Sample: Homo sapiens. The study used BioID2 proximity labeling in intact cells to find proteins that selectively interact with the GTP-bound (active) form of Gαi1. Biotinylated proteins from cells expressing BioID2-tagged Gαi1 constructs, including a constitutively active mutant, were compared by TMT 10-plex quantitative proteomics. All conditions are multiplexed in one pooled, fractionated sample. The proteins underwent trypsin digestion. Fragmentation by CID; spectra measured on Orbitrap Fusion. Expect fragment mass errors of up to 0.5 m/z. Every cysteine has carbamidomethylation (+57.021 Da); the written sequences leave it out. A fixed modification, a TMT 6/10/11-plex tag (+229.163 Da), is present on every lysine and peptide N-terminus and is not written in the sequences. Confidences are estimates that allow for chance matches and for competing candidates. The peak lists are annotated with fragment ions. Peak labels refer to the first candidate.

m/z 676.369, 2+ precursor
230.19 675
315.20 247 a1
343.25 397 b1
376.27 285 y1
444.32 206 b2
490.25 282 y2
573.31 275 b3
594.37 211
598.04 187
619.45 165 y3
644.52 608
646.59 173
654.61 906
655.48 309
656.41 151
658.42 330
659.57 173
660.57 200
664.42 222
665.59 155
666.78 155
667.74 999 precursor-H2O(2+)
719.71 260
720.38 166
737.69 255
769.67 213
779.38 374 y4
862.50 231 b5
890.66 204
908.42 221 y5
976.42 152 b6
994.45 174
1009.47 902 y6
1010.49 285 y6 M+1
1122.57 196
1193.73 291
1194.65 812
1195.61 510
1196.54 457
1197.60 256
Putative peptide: ITECENK (99%)
Chemical formula: C51[13C]8H100N12[15N]2O19S
Matched intensity: 38%
Cleavages seen: 6 of 6
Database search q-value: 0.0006
Neutral mass: 1350.723 Da